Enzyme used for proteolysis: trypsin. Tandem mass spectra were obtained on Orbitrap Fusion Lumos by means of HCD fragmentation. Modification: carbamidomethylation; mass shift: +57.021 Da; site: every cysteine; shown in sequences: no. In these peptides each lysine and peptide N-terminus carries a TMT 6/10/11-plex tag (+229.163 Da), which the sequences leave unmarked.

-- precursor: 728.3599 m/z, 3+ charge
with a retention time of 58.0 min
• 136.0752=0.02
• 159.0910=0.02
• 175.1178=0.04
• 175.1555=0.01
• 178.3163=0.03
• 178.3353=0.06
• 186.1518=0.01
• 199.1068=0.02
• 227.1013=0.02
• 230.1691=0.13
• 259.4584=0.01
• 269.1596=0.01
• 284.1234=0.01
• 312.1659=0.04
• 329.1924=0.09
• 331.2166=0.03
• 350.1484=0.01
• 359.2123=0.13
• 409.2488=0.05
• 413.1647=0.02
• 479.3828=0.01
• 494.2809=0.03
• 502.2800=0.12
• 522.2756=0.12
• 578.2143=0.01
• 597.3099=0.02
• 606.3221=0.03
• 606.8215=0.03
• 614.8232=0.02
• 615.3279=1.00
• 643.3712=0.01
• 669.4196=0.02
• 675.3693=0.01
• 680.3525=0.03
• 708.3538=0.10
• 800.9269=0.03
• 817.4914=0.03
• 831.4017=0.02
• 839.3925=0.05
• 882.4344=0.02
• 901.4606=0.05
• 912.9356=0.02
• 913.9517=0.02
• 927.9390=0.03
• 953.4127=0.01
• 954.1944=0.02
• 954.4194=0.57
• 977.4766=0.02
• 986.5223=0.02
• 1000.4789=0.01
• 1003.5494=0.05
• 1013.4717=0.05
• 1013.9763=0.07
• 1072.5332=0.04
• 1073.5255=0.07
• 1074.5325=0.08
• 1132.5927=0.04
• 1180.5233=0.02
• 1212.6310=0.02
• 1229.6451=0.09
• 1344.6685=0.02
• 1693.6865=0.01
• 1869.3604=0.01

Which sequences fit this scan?
EYWMDPEGEMKPGR
Reliability: near certain

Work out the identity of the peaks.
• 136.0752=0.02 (immonium Y)
• 159.0910=0.02 (immonium W)
• 175.1178=0.04 (y1)
• 175.1555=0.01 (?)
• 178.3163=0.03 (?)
• 178.3353=0.06 (?)
• 186.1518=0.01 (?)
• 199.1068=0.02 (int(PE-CO))
• 227.1013=0.02 (int(PE))
• 230.1691=0.13 (cleaved tag)
• 259.4584=0.01 (?)
• 269.1596=0.01 (?)
• 284.1234=0.01 (int(PEG))
• 312.1659=0.04 (y3-NH3)
• 329.1924=0.09 (y3)
• 331.2166=0.03 (a1)
• 350.1484=0.01 (int(YW))
• 359.2123=0.13 (b1)
• 409.2488=0.05 (y5++)
• 413.1647=0.02 (int(PEGE))
• 479.3828=0.01 (?)
• 494.2809=0.03 (a2)
• 502.2800=0.12 (y7++)
• 522.2756=0.12 (b2)
• 578.2143=0.01 (?)
• 597.3099=0.02 (?)
• 606.3221=0.03 (y9-H2O++)
• 606.8215=0.03 (y9-NH3++)
• 614.8232=0.02 (?)
• 615.3279=1.00 (y9++)
• 643.3712=0.01 (?)
• 669.4196=0.02 (y4-NH3)
• 675.3693=0.01 (int(GEMK))
• 680.3525=0.03 (a3)
• 708.3538=0.10 (b3)
• 800.9269=0.03 (?)
• 817.4914=0.03 (y5)
• 831.4017=0.02 (y12++)
• 839.3925=0.05 (b4)
• 882.4344=0.02 (?)
• 901.4606=0.05 (int(PEGEMK))
• 912.9356=0.02 (y13++)
• 913.9517=0.02 (?)
• 927.9390=0.03 (b11++)
• 953.4127=0.01 (?)
• 954.1944=0.02 (?)
• 954.4194=0.57 (b5)
• 977.4766=0.02 (?)
• 986.5223=0.02 (y7-NH3)
• 1000.4789=0.01 (?)
• 1003.5494=0.05 (y7)
• 1013.4717=0.05 (?)
• 1013.9763=0.07 (?)
• 1072.5332=0.04 (?)
• 1073.5255=0.07 (?)
• 1074.5325=0.08 (?)
• 1132.5927=0.04 (y8)
• 1180.5233=0.02 (b7)
• 1212.6310=0.02 (y9-NH3)
• 1229.6451=0.09 (y9)
• 1344.6685=0.02 (y10)
• 1693.6865=0.01 (?)
• 1869.3604=0.01 (?)

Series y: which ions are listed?
y1, y3, y5, y7, y8, y9, y10, y12 and y13.

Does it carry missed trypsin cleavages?
Missed sites: 0.

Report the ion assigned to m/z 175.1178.
What appears at m/z 175.1178 is y1, namely the last residue (R), charge 1+.

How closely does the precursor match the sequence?
Calculation gives m/z 728.3604, hence an error of -0.7 ppm.